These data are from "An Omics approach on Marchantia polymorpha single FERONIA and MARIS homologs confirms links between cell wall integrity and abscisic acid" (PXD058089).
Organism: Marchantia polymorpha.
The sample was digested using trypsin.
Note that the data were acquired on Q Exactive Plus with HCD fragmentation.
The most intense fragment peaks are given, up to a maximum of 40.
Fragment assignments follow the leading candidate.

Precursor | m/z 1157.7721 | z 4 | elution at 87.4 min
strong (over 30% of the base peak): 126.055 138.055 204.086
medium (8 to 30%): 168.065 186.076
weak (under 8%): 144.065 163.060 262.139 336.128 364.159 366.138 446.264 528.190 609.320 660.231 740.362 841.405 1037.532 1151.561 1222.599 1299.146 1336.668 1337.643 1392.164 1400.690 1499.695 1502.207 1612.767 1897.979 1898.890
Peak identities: y2 +DK = 262.139; y4 +AI = 446.264; y5 +Y = 609.320; y6 +M = 740.362; y7 +T = 841.405; y9 +PV = 1037.532; y10 +N = 1151.561; y11 +A = 1222.599; y12 +N = 1336.668; y13 +Y = 1499.695; oxonium HexNAc fragment = 138.055; oxonium HexNAc fragment = 144.065; oxonium HexNAc-2H2O = 168.065; oxonium HexNAc-H2O = 186.076; oxonium HexNAc = 204.086; oxonium HexHexNAc = 366.138; oxonium Hex2HexNAc = 528.190; Y0 2+ = 1299.146; Y1 2+ = 1400.690; Y2 2+ = 1502.207
Interpretation: TGVGN[Glycan:HexNAc6Hex5]ATVGEVLYNANPVTMYAIDK isolated at M+2
Posterior probability: 90%
Lower-ranked matches: none in contention
Modifications: an N-glycan of composition HexNAc6Hex5 on N5; Formula: C192H309N35O93S; Calculated mass: 4625.0247 Da; Bonds covered: 10 of 24; Order not fixed by the main ion series: T1-L12, P17-V18, A22-I23, D24-K25